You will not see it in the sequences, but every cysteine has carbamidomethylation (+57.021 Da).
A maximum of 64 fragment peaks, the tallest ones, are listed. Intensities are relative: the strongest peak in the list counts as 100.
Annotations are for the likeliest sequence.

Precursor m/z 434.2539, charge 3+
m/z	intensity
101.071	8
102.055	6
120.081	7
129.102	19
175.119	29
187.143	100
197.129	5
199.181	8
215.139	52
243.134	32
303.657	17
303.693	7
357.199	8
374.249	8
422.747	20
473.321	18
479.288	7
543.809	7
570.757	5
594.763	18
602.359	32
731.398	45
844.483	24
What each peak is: y1 +R at 175.12, y3 +AK at 374.25, y4 +V at 473.32, y5 +E at 602.36, y6 +E at 731.40, y7 +L at 844.48, y7++ at 422.75, y8++ +L at 479.29, y9++ +E at 543.81, b2 +TL at 215.14, y6-H2O++ at 357.20, b2-H2O at 197.13, a2 at 187.14, LE internal at 243.13, E immonium at 102.06
Leading candidate: TLELLEEVAKR
Est. probability: 99%
Could also be: none
Elemental formula: C57H101N15O19; Calculated monoisotopic mass: 1299.7398 Da; Share of listed intensity explained: 82%; Bonds covered: 8 of 10; Neutral mass: 1299.740 Da; Order not shown by the fragments: T1-L2, A9-K10

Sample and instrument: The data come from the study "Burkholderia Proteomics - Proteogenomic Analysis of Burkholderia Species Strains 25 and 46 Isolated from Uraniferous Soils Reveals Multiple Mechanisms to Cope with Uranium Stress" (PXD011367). The analysed material came from Burkholderia sp. H5.7(2011). Recorded for this sample: strain: SRS-46; genome: SAMN08567954; material: cells; treatment: untreated (no uranium); dose: 0 µM uranium; time: 1 day; medium: 4 M medium with 0.04% yeast extract. Proteins were subjected to digestion with trypsin. MS instrument: Q Exactive.